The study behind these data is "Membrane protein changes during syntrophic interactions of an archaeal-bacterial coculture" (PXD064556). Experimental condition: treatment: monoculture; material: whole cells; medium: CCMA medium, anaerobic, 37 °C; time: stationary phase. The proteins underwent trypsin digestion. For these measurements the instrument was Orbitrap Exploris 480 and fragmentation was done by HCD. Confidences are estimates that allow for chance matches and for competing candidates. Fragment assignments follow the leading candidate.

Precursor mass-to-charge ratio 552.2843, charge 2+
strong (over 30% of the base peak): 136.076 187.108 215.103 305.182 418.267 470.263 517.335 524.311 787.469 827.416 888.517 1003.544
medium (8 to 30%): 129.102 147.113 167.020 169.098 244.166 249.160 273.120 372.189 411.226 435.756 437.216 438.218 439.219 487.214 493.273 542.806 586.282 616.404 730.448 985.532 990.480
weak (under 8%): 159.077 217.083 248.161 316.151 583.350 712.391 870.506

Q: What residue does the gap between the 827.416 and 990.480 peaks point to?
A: Measured gap 163.064 versus residue mass 163.063: a match to tyrosine (Y).

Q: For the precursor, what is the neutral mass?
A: The value is 1102.554 Da, the product of (m/z − 1.00728) and 2.

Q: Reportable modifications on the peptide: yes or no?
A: No.

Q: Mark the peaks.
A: y1 at 147.113; y2 at 244.166; y4 at 470.263; y5 at 583.350; y6 at 712.391; y7 at 827.416; y8 at 990.480; y1-H2O at 129.102; a2 at 249.160; Y immonium at 136.076

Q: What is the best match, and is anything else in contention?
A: IYDEIPEPK [near certain, 99%]

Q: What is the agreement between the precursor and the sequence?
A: Theoretical m/z = 552.2846, thus error = -0.5 ppm.

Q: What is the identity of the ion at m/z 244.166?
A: m/z 244.166 is identified as y2, representing the last 2 residues (PK), charge 1+.

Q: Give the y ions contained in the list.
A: y1, y2, y4, y5, y6, y7 and y8.